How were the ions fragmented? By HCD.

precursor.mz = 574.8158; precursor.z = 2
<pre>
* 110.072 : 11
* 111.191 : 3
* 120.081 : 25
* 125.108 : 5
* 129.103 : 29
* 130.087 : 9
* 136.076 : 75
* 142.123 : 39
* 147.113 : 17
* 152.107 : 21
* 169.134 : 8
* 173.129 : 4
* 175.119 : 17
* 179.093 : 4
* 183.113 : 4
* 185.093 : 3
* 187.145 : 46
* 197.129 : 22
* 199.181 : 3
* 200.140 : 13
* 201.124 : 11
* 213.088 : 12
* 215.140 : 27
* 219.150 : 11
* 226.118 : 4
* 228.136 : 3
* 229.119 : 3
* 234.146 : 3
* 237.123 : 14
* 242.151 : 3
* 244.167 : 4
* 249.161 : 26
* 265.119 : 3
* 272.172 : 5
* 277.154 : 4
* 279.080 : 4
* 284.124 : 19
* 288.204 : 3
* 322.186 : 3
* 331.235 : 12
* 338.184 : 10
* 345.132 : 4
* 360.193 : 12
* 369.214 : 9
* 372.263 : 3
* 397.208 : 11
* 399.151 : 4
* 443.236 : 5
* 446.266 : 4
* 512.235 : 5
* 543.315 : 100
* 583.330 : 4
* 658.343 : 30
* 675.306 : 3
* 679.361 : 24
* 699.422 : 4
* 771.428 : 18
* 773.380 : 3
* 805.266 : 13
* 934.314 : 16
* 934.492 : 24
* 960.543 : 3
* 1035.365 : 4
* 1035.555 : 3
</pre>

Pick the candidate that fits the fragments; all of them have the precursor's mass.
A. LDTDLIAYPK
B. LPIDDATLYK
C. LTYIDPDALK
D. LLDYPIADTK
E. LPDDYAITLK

Final answer: C, LTYIDPDALK.

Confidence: firm
Ions assigned: {"y1-H2O": 129.103, "y1-NH3": 130.087, "Imm-Y": 136.076, "y1": 147.113, "internal DP-CO": 185.093, "a2": 187.145, "b2-H2O": 197.129, "internal ID-CO": 201.124, "internal DP": 213.088, "b2": 215.140, "internal ID": 229.119, "internal TY-CO": 237.123, "internal YI-CO": 249.161, "internal TY": 265.119, "internal YI": 277.154, "internal PDA": 284.124, "y3": 331.235, "b3-H2O": 360.193, "internal PDAL": 397.208, "internal DPDA": 399.151, "y4": 446.266, "y5": 543.315, "y6": 658.343, "y7": 771.428, "y8": 934.492}